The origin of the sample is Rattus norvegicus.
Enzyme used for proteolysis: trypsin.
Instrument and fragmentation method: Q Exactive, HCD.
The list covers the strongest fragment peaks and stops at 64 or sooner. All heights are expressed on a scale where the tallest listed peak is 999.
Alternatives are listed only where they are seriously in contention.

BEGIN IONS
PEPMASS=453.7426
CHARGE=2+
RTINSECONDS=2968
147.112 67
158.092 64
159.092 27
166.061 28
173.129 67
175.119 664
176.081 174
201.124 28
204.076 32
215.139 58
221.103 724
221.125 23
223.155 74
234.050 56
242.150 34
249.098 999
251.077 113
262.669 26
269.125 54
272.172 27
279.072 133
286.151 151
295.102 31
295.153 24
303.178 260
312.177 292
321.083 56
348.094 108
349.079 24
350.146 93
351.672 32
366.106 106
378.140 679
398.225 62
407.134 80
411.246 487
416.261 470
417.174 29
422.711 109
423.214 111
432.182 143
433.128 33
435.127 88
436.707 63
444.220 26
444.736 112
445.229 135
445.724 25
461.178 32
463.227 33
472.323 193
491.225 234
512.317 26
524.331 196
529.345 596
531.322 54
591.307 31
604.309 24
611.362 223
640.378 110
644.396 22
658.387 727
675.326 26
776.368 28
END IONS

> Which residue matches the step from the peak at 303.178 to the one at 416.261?
The interval measures 113.083 and matches leucine or isoleucine (L/I), residue mass 113.084.

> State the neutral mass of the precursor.
With 1.00728 as the proton mass, (m/z − 1.00728) × 2 = 905.471 Da.

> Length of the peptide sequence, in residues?
Residue count: 7.

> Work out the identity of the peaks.
y1 +R = 175.12, y2 +Q = 303.18, y3 +L = 416.26, y4 +L = 529.35, y5 +E = 658.39, y6++ +H = 398.23, b2 +[Gln->pyro-Glu]-QH = 249.10, b3 +E = 378.14, b4 +L = 491.23, b5 +L = 604.31, y1-NH3 = 158.09, y2-NH3 = 286.15, y4-NH3 = 512.32, y5-H2O = 640.38, a2 = 221.10, a3 = 350.15, a4 = 463.23, parent-H2O++ = 444.74, parent-NH3++ = 445.23, int(LQ) = 242.15

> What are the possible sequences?
[Gln->pyro-Glu]-QHELLQR, confident

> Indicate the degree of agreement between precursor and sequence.
The expected m/z is 453.7432, making the error -1.4 ppm.

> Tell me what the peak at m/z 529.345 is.
m/z 529.345 is due to y4, that is, the last 4 residues (LLQR), charge 1+.

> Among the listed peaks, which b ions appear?
b2, b3, b4 and b5.

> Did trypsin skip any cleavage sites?
None present.